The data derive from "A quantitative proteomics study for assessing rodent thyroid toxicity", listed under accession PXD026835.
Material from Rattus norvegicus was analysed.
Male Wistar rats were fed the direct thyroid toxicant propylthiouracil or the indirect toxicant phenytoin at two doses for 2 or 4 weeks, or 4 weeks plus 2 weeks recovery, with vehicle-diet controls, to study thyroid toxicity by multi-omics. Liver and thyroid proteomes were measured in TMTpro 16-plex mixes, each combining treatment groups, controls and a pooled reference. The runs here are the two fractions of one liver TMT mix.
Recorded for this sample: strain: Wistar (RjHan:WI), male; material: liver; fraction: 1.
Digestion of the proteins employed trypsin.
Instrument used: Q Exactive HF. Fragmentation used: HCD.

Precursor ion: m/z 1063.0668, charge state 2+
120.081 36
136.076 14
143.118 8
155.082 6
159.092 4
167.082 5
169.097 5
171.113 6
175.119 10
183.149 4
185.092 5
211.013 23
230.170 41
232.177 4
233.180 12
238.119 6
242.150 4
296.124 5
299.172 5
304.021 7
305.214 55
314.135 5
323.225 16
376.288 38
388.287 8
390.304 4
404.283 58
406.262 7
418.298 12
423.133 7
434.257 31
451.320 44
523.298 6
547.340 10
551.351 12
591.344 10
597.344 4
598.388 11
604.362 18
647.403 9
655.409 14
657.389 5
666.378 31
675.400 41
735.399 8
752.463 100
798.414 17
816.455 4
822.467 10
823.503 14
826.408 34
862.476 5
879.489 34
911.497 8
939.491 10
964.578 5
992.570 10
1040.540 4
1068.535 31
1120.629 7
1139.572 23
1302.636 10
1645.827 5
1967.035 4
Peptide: [TMTpro]-VFDC[Carbamidomethyl]IEAYAPGFK[TMTpro], high
PTMs: a TMTpro tag on the N-terminus, carbamidomethylation on C4 and a TMTpro tag on K13; Elemental formula: C87[13C]14H151N17[15N]4O26S; Monoisotopic mass: 2124.1211 Da; Share of listed intensity explained: 58%; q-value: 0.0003; Precursor neutral mass: 2124.119 Da; Order taken from the database: none
Fragment ions: Imm-F (120.081); Imm-Y (136.076); int. PG (155.082); int. AP (169.097); cleaved tag (305.214); a1 (376.288); b1 (404.283); int. FDC[Carbamidomethyl] (423.133); y1 (451.320); b2 (551.351); y2 (598.388); y3 (655.409); b3 (666.378); y4 (752.463); a4 (798.414); y5 (823.503); b4 (826.408); a5 (911.497); b5 (939.491); a6 (1040.540); b6 (1068.535); b7 (1139.572); b8 (1302.636)